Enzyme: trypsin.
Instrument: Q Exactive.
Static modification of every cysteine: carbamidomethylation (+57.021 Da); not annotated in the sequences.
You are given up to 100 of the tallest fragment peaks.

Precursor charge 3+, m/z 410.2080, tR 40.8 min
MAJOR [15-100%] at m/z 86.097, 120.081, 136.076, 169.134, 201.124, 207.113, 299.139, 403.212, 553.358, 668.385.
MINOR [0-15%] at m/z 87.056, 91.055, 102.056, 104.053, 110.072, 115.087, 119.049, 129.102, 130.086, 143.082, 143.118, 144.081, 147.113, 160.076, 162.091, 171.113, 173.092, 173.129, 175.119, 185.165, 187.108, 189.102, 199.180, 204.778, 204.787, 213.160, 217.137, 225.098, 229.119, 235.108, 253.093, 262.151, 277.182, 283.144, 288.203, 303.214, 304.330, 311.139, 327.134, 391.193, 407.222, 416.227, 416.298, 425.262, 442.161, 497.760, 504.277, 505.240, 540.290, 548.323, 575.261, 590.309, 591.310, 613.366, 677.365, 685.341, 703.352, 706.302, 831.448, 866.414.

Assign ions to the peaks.
147.113 y1 +K; 303.214 y2 +R; 416.298 y3 +L; 553.358 y4 +H; 277.182 y4²⁺; 668.385 y5 +D; 831.448 y6 +Y; 416.227 y6²⁺; 497.760 y7²⁺ +Y; 235.108 b2 +SF; 129.102 y1-H2O; 130.086 y1-NH3; 407.222 y6-H2O²⁺; 207.113 a2; 225.098 internal-DH-CO; 253.093 internal-DH; 283.144 internal-FY-CO; 299.139 internal-YY-CO; 311.139 internal-FY; 327.134 internal-YY; 442.161 internal-YYD; 86.097 imm. L/I; 110.072 imm. H; 120.081 imm. F; 136.076 imm. Y

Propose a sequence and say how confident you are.
SFYYDHLRK, probability 99%

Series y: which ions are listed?
y1, y2, y3, y4, y5, y6 and y7.

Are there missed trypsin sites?
1 left uncut: after R8.